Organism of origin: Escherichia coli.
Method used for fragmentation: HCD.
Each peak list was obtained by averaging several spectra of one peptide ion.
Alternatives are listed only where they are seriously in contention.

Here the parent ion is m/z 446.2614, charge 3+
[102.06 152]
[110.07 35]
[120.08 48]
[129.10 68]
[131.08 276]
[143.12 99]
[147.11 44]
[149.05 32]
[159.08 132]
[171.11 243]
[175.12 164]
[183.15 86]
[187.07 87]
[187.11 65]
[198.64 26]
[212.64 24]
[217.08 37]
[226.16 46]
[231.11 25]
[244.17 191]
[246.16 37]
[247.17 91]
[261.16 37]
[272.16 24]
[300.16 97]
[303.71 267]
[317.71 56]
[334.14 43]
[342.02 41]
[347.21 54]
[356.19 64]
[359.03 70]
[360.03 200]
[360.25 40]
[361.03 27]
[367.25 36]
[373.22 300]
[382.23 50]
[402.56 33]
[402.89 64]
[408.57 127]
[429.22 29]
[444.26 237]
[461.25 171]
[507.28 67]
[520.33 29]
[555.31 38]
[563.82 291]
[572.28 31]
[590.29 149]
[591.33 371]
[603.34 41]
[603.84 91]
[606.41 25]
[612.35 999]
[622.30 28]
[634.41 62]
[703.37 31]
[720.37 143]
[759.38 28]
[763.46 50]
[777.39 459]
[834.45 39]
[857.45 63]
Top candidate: LPLRGPIENTAR
Est. probability: 99%
Other candidates: none
Modifications: none
Formula: C58H101N19O17
Matched intensity: 39%
Cleavages seen: 10 of 11
Assigned peaks:
[102.06 152] [immonium E]
[110.07 35] [unknown]
[120.08 48] [unknown]
[129.10 68] [unknown]
[131.08 276] [unknown]
[143.12 99] [unknown]
[147.11 44] [unknown]
[149.05 32] [unknown]
[159.08 132] [unknown]
[171.11 243] [unknown]
[175.12 164] [y1]
[183.15 86] [a2]
[187.07 87] [unknown]
[187.11 65] [unknown]
[198.64 26] [unknown]
[212.64 24] [unknown]
[217.08 37] [unknown]
[226.16 46] [unknown]
[231.11 25] [unknown]
[244.17 191] [unknown]
[246.16 37] [y2]
[247.17 91] [unknown]
[261.16 37] [unknown]
[272.16 24] [unknown]
[300.16 97] [unknown]
[303.71 267] [unknown]
[317.71 56] [b6²⁺]
[334.14 43] [unknown]
[342.02 41] [unknown]
[347.21 54] [y3]
[356.19 64] [unknown]
[359.03 70] [unknown]
[360.03 200] [unknown]
[360.25 40] [unknown]
[361.03 27] [unknown]
[367.25 36] [internal-PLR]
[373.22 300] [unknown]
[382.23 50] [unknown]
[402.56 33] [unknown]
[402.89 64] [unknown]
[408.57 127] [y11³⁺]
[429.22 29] [unknown]
[444.26 237] [unknown]
[461.25 171] [y4]
[507.28 67] [y9²⁺]
[520.33 29] [b5-NH3]
[555.31 38] [y10-NH3²⁺]
[563.82 291] [y10²⁺]
[572.28 31] [y5-H2O]
[590.29 149] [y5]
[591.33 371] [unknown]
[603.34 41] [y11-H2O²⁺]
[603.84 91] [y11-NH3²⁺]
[606.41 25] [a6]
[612.35 999] [y11²⁺]
[622.30 28] [unknown]
[634.41 62] [b6]
[703.37 31] [unknown]
[720.37 143] [unknown]
[759.38 28] [unknown]
[763.46 50] [unknown]
[777.39 459] [unknown]
[834.45 39] [unknown]
[857.45 63] [y8]